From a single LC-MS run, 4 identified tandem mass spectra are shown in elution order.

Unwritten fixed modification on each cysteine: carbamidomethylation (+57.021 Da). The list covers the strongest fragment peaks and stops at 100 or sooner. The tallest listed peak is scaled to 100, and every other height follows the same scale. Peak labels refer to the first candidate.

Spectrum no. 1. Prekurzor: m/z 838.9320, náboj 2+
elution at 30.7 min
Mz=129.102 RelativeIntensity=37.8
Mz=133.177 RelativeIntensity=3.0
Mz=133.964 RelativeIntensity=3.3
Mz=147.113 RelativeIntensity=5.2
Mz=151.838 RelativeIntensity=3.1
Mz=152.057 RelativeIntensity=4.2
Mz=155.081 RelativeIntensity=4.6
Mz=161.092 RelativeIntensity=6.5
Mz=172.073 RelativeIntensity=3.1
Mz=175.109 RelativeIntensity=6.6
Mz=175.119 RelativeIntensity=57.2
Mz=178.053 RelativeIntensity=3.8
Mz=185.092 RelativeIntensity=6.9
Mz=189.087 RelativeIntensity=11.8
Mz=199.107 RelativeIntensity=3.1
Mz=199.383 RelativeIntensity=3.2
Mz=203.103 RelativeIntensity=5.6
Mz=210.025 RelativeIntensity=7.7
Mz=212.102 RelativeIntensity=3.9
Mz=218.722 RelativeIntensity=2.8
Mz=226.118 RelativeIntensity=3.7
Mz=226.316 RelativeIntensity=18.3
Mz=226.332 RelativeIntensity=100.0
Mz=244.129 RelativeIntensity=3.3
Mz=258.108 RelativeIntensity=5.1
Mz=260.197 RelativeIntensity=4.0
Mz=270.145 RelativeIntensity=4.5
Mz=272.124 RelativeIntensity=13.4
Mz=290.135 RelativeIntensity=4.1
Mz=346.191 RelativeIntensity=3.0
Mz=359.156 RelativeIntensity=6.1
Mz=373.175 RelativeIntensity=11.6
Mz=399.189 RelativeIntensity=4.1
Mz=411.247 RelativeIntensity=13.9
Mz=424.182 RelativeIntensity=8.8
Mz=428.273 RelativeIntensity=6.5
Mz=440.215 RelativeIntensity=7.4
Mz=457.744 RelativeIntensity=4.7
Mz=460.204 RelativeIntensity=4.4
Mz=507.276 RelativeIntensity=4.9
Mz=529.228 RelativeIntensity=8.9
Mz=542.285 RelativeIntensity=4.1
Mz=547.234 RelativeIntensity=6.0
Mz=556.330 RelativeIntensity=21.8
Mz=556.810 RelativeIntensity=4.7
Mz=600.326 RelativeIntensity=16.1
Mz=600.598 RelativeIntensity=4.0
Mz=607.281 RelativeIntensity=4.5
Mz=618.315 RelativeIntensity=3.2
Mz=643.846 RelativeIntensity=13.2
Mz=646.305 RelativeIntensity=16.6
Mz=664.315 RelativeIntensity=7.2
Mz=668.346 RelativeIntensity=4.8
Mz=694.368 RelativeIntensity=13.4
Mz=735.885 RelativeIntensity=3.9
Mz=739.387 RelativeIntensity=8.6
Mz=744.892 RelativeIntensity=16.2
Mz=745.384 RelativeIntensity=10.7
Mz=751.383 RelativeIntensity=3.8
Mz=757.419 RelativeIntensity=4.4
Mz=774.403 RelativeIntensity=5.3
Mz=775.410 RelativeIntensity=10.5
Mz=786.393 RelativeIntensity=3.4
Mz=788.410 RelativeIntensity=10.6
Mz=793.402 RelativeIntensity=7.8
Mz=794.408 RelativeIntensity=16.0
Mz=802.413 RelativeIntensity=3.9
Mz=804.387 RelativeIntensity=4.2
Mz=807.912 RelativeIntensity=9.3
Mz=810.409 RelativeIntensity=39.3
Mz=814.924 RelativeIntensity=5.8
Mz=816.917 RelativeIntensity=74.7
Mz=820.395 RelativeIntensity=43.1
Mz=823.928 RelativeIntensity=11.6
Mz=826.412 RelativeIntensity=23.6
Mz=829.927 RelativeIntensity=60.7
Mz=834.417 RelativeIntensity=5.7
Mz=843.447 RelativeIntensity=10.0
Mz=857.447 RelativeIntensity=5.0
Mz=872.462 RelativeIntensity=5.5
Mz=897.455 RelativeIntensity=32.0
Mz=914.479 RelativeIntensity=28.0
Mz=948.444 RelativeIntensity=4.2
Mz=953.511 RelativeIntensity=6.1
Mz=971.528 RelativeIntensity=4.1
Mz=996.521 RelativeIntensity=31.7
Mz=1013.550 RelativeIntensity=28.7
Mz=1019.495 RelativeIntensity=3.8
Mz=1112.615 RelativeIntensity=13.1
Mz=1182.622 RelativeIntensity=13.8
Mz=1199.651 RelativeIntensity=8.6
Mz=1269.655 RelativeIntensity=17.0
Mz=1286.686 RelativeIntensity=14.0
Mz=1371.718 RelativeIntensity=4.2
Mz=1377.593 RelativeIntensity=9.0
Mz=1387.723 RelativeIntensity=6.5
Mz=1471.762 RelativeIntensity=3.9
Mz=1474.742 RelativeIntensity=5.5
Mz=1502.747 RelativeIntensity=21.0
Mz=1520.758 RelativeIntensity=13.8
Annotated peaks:
175.119,y1
428.273,y3
556.330,y4
843.447,y7
914.479,y8
457.744,y8++
1013.550,y9
507.276,y9++
1112.615,y10
556.810,y10++
1199.651,y11
600.326,y11++
1286.686,y12
643.846,y12++
1387.723,y13
694.368,y13++
744.892,y14++
788.410,y15++
189.087,b2
290.135,b3
664.315,b7
834.417,b9
1502.747,b15
411.247,y3-NH3
668.346,y5-NH3
739.387,y6-NH3
826.412,y7-NH3
897.455,y8-NH3
996.521,y9-NH3
1182.622,y11-NH3
1269.655,y12-NH3
1471.762,y14-NH3
735.885,y14-H2O++
272.124,b3-H2O
373.175,b4-H2O
460.204,b5-H2O
547.234,b6-H2O
646.305,b7-H2O
161.092,a2
1474.742,a15
829.927,precursor-H2O++
175.109,internal TT-CO
185.092,internal TT-H2O
203.103,internal TT
226.118,internal QP
258.108,internal EQ
359.156,internal ASAE
Proposed peptide: TSTTSSVVASAEQPRR [99%]
Modifications: none
Molecular formula: C67H117N23O27
Precursor mass error: +0.3 ppm
Intensity explained: 53%
Cleavages seen: 12 of 15
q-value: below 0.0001

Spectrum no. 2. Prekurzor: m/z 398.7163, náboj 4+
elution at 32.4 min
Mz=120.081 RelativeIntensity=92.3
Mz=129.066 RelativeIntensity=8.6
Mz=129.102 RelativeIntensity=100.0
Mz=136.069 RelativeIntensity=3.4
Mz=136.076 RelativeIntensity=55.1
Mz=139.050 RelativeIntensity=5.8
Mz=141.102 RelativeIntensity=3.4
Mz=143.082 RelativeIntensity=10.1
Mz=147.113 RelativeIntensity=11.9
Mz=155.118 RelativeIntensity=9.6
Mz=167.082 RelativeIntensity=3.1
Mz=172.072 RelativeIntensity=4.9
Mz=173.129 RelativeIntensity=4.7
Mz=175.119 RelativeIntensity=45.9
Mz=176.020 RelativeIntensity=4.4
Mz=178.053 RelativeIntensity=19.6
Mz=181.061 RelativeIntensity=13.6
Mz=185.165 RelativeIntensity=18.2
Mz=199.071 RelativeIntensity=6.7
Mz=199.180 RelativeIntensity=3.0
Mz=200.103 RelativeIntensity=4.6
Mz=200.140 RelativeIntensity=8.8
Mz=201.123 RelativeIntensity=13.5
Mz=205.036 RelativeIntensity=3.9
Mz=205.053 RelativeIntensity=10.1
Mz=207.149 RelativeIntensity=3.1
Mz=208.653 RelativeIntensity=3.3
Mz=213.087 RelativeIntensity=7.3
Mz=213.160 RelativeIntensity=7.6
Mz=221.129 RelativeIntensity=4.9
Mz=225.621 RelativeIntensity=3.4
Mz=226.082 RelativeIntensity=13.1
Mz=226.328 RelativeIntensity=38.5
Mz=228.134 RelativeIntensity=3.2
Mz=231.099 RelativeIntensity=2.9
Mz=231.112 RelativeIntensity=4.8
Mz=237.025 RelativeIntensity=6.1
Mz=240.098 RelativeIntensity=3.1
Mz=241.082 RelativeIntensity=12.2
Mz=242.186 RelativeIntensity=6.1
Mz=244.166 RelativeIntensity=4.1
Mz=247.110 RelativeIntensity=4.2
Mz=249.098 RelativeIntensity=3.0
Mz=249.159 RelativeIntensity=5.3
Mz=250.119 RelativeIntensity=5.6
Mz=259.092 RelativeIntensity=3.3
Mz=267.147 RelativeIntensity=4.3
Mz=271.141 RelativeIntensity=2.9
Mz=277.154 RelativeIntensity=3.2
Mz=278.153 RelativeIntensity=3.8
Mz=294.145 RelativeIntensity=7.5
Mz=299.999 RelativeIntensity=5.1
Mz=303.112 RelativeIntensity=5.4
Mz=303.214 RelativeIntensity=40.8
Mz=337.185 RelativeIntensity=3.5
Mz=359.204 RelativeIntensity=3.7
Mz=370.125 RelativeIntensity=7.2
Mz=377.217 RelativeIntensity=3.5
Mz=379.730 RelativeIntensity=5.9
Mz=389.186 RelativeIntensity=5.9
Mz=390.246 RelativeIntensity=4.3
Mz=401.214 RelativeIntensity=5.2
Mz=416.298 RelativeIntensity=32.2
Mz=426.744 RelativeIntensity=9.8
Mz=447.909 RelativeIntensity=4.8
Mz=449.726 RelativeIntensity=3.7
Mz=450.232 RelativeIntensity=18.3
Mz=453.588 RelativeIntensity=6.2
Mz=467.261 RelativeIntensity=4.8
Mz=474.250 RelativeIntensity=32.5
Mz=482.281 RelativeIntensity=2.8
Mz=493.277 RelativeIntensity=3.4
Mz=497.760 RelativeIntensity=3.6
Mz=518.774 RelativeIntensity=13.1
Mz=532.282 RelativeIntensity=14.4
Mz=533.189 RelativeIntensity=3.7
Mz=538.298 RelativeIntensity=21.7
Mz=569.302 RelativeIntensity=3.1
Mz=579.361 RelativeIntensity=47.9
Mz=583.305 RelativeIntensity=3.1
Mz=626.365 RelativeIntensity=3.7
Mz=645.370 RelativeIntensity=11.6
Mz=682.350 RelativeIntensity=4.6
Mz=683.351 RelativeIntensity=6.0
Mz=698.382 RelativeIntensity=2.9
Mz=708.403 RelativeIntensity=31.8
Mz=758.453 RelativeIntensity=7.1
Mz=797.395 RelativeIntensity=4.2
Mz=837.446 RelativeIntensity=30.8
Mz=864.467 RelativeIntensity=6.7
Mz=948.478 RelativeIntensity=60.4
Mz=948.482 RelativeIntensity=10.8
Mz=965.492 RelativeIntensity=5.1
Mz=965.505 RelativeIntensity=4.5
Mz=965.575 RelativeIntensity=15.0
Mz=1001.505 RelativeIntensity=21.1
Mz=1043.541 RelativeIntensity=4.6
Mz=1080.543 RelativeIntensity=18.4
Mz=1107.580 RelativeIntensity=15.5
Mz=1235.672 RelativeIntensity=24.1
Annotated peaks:
175.119,y1
303.214,y2
416.298,y3
208.653,y3++
579.361,y4
708.403,y5
837.446,y6
965.505,y7
518.774,y8++
1107.580,y9
1235.672,y10
200.140,y3-NH3++
948.478,y7-NH3
474.250,y7-H2O++
226.082,b2-H2O
467.261,b4-H2O
538.298,b5-H2O
271.141,internal AAQ
136.076,Y immonium
Proposed peptide: ENLKAAQEEYIKR [99%]
Modifications: none
Molecular formula: C69H114N20O23
Precursor mass error: -0.3 ppm
Intensity explained: 39%
Cleavages seen: 10 of 12
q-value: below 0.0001

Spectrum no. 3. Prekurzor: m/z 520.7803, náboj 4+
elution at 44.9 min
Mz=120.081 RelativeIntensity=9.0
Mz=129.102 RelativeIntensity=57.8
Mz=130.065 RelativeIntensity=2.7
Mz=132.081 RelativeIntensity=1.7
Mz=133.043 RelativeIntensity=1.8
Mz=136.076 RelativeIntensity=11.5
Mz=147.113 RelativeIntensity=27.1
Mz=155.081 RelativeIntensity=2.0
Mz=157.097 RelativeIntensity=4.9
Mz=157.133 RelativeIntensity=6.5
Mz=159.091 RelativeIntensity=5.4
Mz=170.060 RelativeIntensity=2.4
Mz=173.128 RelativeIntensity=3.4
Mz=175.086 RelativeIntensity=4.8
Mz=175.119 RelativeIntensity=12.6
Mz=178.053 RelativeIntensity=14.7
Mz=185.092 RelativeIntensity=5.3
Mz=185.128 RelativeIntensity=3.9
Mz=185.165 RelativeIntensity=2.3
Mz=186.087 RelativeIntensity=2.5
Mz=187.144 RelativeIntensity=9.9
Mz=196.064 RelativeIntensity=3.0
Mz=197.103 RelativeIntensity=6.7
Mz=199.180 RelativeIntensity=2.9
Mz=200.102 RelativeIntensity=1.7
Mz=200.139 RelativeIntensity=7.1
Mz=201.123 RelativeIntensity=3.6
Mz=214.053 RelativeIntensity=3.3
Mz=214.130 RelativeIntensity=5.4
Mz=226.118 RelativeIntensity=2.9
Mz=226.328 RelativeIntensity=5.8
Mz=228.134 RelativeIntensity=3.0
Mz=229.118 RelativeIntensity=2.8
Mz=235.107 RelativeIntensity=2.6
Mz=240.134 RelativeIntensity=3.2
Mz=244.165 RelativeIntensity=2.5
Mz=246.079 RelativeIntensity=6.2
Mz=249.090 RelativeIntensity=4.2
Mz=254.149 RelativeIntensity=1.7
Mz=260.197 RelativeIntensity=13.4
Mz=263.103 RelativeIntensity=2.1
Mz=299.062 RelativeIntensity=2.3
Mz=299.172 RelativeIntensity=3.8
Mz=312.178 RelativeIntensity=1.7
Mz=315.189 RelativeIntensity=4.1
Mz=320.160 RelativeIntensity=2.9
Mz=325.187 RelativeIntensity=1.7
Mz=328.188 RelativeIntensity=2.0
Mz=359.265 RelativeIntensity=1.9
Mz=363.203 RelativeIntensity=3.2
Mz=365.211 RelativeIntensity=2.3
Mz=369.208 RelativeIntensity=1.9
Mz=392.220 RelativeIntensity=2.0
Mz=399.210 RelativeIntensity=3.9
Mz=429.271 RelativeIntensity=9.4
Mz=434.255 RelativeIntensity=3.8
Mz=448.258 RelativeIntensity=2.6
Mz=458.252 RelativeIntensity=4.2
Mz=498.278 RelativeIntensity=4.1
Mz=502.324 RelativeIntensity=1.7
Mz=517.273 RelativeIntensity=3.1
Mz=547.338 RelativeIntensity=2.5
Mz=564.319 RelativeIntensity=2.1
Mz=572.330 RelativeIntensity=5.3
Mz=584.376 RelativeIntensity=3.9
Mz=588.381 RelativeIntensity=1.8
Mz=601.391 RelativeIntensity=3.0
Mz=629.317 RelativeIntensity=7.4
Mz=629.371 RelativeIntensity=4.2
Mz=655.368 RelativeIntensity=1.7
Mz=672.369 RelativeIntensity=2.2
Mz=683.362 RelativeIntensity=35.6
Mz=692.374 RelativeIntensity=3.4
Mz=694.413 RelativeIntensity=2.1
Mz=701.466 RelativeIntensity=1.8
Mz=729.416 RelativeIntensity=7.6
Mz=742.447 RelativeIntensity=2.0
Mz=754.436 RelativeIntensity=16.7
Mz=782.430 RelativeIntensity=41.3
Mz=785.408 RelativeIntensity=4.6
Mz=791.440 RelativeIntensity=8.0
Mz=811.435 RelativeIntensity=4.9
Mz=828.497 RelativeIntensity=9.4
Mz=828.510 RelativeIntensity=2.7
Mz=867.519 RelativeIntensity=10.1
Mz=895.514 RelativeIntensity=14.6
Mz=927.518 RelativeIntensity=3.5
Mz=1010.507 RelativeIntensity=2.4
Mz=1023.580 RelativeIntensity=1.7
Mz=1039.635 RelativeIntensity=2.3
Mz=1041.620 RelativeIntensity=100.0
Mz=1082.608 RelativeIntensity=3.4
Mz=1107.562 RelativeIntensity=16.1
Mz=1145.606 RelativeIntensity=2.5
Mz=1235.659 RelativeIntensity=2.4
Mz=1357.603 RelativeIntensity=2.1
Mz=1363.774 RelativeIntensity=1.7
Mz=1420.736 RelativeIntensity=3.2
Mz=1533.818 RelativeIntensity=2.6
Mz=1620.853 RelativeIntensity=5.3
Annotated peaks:
175.119,y1
434.255,y3
547.338,y4
694.413,y5
1010.507,y9
1107.562,y10
1235.659,y11
1420.736,y13
1533.818,y14
1620.853,y15
200.139,b2
363.203,b3
325.187,b9+++
564.319,b11++
120.081,F immonium
136.076,Y immonium
Proposed peptide: AKYPSLGQKPGGSDFLMKR [90%]
Modifications: none
Molecular formula: C93H150N26O26S
Precursor mass error: -0.7 ppm
Intensity explained: 13%
Cleavages seen: 13 of 18
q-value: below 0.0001

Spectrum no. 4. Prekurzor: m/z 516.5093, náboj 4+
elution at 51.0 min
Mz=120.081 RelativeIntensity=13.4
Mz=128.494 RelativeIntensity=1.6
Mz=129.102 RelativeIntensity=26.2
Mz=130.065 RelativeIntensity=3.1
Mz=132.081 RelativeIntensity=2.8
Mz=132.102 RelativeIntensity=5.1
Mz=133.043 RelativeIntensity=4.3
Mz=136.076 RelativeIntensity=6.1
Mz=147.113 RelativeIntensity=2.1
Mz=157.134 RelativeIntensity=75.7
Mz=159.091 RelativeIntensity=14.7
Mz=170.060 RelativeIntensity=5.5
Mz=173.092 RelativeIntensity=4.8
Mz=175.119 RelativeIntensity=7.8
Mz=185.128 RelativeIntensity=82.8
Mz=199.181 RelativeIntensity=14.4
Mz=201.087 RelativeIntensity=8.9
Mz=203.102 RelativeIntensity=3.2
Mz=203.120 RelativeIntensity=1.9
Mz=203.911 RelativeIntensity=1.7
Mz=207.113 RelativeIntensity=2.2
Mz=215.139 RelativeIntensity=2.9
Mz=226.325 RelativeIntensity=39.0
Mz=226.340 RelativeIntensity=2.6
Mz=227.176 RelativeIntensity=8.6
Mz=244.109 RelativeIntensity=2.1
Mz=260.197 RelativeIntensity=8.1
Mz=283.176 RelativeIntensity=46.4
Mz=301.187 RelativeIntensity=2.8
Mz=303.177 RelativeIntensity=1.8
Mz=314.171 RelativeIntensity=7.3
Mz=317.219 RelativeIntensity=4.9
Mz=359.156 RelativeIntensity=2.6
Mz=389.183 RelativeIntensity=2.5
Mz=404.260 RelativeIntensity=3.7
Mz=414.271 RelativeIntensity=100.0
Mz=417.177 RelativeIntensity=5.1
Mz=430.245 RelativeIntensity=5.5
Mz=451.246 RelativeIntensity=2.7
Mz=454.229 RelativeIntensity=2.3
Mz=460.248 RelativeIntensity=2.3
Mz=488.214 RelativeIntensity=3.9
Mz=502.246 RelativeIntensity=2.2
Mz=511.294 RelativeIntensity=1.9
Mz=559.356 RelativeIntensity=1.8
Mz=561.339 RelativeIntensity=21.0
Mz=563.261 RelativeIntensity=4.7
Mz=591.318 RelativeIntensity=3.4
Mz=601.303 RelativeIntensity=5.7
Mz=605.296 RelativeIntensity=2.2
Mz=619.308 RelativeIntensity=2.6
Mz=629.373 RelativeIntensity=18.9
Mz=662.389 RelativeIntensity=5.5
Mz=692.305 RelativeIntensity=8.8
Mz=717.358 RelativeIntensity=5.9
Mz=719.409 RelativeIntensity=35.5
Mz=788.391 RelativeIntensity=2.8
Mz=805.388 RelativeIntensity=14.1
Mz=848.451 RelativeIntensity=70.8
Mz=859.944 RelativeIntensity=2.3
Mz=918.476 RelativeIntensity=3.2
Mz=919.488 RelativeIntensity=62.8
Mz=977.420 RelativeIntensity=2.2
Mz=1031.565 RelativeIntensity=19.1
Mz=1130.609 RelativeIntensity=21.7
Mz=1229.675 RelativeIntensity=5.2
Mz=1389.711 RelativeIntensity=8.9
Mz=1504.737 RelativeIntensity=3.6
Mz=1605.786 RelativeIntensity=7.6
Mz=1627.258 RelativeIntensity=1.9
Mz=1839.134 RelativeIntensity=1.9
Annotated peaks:
175.119,y1
404.260,y3
629.373,y5
1130.609,y9
1229.675,y10
1389.711,y11
1504.737,y12
502.246,y12+++
1605.786,y13
859.944,y14++
244.109,b2
133.043,C(cam) immonium
159.091,W immonium
Proposed peptide: WGTLTDCVVMRDPQTKR [90%]
Modifications: only the fixed ones
Molecular formula: C87H143N27O27S2
Precursor mass error: -0.3 ppm
Intensity explained: 12%
Cleavages seen: 10 of 16
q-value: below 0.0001
Further peaks fit a co-eluting peptide: LLIEMEQR [z=2] - b2 227.176, y2 303.177, y4 563.261, y5 692.305, y6 805.388, y7 918.476

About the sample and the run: Origin (species): Rattus norvegicus. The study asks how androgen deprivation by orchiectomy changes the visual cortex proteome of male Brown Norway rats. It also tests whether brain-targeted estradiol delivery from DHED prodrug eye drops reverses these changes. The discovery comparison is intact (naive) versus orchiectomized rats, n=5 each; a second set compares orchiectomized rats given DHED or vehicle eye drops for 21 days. Sample conditions: strain: Brown Norway; material: visual cortex. The proteins were cleaved with trypsin. The measurements were made on Orbitrap Exploris 480.